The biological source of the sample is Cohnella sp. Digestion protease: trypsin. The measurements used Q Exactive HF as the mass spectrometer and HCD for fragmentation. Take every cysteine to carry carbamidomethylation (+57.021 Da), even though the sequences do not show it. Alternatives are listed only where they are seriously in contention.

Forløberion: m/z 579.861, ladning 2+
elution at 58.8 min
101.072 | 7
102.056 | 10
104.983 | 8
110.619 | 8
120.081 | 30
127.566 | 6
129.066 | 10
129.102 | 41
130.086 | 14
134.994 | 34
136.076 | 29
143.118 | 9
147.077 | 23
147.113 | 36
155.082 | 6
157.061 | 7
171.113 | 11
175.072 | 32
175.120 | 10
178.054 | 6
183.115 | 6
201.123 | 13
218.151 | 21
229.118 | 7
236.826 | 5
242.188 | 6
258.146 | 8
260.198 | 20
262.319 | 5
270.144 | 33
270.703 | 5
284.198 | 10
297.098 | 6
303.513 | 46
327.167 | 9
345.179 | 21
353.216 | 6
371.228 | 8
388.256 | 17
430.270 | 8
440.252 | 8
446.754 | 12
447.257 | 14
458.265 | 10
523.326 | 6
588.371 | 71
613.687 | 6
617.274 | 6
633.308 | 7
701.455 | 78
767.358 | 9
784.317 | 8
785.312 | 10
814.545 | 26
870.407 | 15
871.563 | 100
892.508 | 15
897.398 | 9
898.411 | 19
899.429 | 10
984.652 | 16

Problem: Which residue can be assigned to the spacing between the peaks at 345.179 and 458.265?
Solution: The peaks are 113.086 apart, matching leucine or isoleucine (L/I) with residue mass 113.084.

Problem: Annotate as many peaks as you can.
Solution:
- 147.113: y1 +K
- 218.151: y2 +A
- 388.256: y4 +GL
- 588.371: y6 +SL
- 701.455: y7 +L
- 814.545: y8 +L
- 871.563: y9 +G
- 984.652: y10 +L
- 175.072: b2 +SS
- 345.179: b4 +LG
- 458.265: b5 +L
- 129.102: y1-H2O
- 130.086: y1-NH3
- 201.123: y2-NH3
- 371.228: y4-NH3
- 157.061: b2-H2O
- 270.144: b3-H2O
- 327.167: b4-H2O
- 440.252: b5-H2O
- 147.077: a2
- 430.270: a5
- 143.118: int. LG-CO
- 171.113: int. LG
- 258.146: int. SLG
- 284.198: int. LGL

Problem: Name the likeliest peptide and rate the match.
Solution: SSLGLLSLGLAK (99%)

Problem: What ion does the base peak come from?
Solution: m/z: 871.563 | Ion: y9 | Description: the last 9 residues (GLLSLGLAK), charge 1+

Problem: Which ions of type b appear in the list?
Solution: b2, b4 and b5.